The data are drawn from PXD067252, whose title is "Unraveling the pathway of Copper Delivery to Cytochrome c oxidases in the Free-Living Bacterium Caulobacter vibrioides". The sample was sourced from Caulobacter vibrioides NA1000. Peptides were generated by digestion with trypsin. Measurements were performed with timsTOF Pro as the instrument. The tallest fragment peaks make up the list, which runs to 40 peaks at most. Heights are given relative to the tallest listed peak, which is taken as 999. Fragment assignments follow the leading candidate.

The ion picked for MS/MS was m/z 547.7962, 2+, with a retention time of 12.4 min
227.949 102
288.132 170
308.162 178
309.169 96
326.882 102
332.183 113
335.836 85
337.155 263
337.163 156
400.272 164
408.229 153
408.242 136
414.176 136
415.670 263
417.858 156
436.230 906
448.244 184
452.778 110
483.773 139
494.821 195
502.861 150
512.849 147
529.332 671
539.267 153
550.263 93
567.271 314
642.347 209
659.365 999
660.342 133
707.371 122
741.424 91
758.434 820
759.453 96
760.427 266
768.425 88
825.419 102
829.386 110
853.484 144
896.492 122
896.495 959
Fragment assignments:
y3	400.27
y6	659.37
y7	758.43
y8^2	448.24
y9^2	483.77
b4	337.16
b5	436.23
b6	567.27
y6-NH3	642.35
a4	309.17
Proposed peptide: GAAHVMGAKPR
Probability: 99%
Mods: none
Intensity explained: 42%
Cleavages seen: 6 of 10
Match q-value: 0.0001
Taxon: Caulobacter vibrioides
Stretches of unproven order: G1-A2, G7-A8, K9-R11